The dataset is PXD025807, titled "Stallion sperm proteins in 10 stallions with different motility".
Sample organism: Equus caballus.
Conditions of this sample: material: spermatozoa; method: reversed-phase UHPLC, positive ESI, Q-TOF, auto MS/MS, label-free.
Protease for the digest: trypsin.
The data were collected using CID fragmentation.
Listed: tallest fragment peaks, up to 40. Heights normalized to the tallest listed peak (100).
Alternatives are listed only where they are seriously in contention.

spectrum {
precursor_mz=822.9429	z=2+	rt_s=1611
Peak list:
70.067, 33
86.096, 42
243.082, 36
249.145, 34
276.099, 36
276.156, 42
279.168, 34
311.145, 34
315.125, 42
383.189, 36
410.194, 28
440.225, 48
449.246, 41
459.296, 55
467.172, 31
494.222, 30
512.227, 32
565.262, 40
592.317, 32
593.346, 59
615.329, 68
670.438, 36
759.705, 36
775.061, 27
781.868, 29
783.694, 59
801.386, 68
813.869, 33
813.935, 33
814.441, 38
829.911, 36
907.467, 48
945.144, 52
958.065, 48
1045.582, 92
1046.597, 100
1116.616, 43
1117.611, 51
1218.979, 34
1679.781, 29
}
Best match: QGEITAPEFLALVEK (fairly confident, 90%)
PTMs: none; Molecular formula: C75H121N17O24; Bond coverage: 4 of 14; From protein: EF-hand calcium-binding domain-containing protein 6 (EFCAB6, A0A9L0TRB5); Protein's organism: Equus caballus
Identified fragments:
- 276.156: y_2
- 1045.582: y_9
- 1116.616: y_10
- 315.125: b_3
- 512.227: b_5-17
- 813.935: p-18(2+)
- 814.441: p-17(2+)
- 70.067: Imm-P
- 86.096: Imm-L/I
- 1117.611: y_10 M+1